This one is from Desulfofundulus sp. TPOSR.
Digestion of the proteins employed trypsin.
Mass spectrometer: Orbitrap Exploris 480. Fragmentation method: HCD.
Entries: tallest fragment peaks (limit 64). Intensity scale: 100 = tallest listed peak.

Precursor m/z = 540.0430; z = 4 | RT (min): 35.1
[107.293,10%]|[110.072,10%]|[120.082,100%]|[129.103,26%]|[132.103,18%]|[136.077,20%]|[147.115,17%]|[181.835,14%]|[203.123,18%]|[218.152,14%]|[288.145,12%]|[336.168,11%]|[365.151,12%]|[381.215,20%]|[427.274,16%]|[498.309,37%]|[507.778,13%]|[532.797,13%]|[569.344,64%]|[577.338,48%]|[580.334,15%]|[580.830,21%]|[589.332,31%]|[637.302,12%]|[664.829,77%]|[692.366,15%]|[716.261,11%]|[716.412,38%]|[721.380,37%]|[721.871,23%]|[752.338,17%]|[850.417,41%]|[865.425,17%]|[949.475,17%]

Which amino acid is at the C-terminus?
K (lysine).

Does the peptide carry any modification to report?
No.

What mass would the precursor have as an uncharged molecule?
Using (m/z − 1.00728) × 4, the mass is 2156.143 Da.

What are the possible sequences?
1. KAGGIAAFIDAEHALDPVYAK (confidence 0.99)

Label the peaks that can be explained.
immonium H: 110.072
immonium F: 120.082
y1-H2O: 129.103
immonium Y: 136.077
y1: 147.115
y2: 218.152
y3: 381.215
b5: 427.274
b6: 498.309
b7: 569.344
y5: 577.338
y12++: 664.829
y6: 692.366
b8: 716.412
y13++: 721.380